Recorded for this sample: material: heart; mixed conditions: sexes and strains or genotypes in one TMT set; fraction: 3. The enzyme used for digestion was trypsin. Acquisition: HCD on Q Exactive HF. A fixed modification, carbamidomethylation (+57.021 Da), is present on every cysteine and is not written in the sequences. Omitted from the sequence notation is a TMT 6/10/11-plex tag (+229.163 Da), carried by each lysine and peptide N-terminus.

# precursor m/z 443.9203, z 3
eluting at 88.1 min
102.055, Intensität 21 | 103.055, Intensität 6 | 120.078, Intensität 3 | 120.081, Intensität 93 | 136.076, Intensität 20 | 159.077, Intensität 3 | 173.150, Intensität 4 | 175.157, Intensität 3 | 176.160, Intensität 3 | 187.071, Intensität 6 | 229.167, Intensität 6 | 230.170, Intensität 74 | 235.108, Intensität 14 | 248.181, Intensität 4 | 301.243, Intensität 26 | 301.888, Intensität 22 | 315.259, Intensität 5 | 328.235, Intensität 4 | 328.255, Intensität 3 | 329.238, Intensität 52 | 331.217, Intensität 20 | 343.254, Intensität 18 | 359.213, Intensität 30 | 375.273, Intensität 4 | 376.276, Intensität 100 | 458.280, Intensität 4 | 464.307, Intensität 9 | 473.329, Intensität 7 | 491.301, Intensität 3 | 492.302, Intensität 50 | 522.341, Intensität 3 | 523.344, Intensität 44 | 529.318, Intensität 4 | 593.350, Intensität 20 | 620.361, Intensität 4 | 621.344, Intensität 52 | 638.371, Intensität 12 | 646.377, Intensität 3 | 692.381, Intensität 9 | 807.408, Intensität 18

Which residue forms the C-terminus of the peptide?
Lysine, K.

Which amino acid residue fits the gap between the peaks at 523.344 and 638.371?
The two peaks differ by 115.027; this matches aspartate (D), residue mass 115.027.

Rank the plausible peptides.
VYEADFK - 0.99

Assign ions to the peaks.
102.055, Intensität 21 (Imm-E) | 103.055, Intensität 6 (n/a) | 120.078, Intensität 3 (n/a) | 120.081, Intensität 93 (Imm-F) | 136.076, Intensität 20 (Imm-Y) | 159.077, Intensität 3 (internal-AD-CO) | 173.150, Intensität 4 (n/a) | 175.157, Intensität 3 (n/a) | 176.160, Intensität 3 (n/a) | 187.071, Intensität 6 (internal-AD) | 229.167, Intensität 6 (n/a) | 230.170, Intensität 74 (intact tag) | 235.108, Intensität 14 (n/a) | 248.181, Intensität 4 (n/a) | 301.243, Intensität 26 (a1) | 301.888, Intensität 22 (n/a) | 315.259, Intensität 5 (n/a) | 328.235, Intensität 4 (n/a) | 328.255, Intensität 3 (n/a) | 329.238, Intensität 52 (b1) | 331.217, Intensität 20 (n/a) | 343.254, Intensität 18 (n/a) | 359.213, Intensität 30 (n/a) | 375.273, Intensität 4 (n/a) | 376.276, Intensität 100 (y1) | 458.280, Intensität 4 (n/a) | 464.307, Intensität 9 (a2) | 473.329, Intensität 7 (n/a) | 491.301, Intensität 3 (n/a) | 492.302, Intensität 50 (b2) | 522.341, Intensität 3 (n/a) | 523.344, Intensität 44 (y2) | 529.318, Intensität 4 (n/a) | 593.350, Intensität 20 (a3) | 620.361, Intensität 4 (y3-H2O) | 621.344, Intensität 52 (b3) | 638.371, Intensität 12 (y3) | 646.377, Intensität 3 (n/a) | 692.381, Intensität 9 (b4) | 807.408, Intensität 18 (b5)

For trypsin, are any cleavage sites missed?
No missed sites.

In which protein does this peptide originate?
Transcription factor A, mitochondrial (Tfam, P40630), residues 97 to 103.

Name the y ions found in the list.
y1, y2 and y3.

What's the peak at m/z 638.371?
m/z: 638.371 | Ion: y3 | Description: the last 3 residues (DFK), charge 1+